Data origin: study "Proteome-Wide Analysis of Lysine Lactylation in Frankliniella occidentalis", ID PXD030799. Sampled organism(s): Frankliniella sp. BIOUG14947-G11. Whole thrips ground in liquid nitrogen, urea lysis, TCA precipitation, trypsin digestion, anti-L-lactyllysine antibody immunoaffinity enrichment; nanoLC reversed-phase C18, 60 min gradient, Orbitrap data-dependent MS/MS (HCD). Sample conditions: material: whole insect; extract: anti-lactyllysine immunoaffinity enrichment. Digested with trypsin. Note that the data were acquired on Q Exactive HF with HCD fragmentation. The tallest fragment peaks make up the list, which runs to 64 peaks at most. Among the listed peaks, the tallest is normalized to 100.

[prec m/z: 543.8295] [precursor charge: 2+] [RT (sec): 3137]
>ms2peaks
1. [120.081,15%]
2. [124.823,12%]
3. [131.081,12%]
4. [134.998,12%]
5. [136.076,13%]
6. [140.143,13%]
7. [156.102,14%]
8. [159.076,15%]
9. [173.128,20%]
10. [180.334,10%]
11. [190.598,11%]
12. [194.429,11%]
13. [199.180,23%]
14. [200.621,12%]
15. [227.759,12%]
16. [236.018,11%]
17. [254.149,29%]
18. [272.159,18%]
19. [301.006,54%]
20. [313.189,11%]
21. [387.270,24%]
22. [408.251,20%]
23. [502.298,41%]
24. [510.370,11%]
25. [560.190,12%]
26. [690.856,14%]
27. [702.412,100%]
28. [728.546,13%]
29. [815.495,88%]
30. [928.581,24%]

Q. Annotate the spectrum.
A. 702.412 y5, 815.495 y6, 502.298 y4, 254.149 b3-H2O, 387.270 y3, 928.581 y7, 408.251 y6^2+, 272.159 b3, 159.076 b2, 131.081 a2

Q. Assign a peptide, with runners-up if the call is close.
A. ASLLK[Lactyl]DIVR
Estimated confidence: probable
Not ruled out: none

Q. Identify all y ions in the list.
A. y3, y4, y5, y6 and y7.

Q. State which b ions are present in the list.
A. b2 and b3.